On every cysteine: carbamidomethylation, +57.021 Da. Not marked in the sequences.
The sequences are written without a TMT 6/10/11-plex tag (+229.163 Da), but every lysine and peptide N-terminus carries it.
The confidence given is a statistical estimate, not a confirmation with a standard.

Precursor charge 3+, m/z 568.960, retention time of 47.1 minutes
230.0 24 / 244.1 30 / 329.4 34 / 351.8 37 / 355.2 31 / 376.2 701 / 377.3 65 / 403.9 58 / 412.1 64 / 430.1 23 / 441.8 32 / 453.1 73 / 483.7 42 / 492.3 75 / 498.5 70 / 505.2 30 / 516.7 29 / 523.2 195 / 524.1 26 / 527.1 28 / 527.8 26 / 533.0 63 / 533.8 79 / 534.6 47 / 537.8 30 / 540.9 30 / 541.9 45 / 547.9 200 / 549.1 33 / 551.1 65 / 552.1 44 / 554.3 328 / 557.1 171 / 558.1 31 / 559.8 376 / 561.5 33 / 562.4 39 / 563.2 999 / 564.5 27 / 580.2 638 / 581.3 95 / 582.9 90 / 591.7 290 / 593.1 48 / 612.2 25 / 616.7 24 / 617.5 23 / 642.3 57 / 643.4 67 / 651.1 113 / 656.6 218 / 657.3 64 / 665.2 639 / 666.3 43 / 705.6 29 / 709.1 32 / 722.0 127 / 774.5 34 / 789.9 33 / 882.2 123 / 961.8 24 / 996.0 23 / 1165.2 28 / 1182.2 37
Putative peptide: VTYECNEGFK
Certainty: 99%
Could also be: none
Calculated mass: 1703.8595 Da | Intensity explained: 57% | Bond coverage: 8 of 9 | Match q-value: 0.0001 | Taxon: Mus musculus | Neutral mass: 1703.858 Da | Order not shown by the fragments: V1-T2
Marked peaks: 376.2 y1, 377.3 y1 iso1, 430.1 b2, 441.8 b5²⁺, 492.3 y6²⁺, 505.2 y2-H2O, 523.2 y2, 524.1 y2 iso1, 547.9 y7-H2O²⁺, 554.3 b7-H2O²⁺, 557.1 y7²⁺, 580.2 y3, 581.3 y3 iso1, 582.9 b8-H2O²⁺, 591.7 b8²⁺, 593.1 b3, 656.6 b9-H2O²⁺ or b9-NH3²⁺, 665.2 b9²⁺, 709.1 y4, 722.0 b4, 882.2 b5

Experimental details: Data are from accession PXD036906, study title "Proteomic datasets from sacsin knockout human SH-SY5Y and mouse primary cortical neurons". The sample material stems from Mus musculus. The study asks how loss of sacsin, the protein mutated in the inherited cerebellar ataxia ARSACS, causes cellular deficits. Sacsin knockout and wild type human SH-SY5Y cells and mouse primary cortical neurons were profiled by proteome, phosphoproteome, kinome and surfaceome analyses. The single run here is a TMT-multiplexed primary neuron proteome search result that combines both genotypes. The proteins had been digested by trypsin. Note that fragmentation was by CID. Fragments were measured at unit resolution, so match them within 0.5 m/z.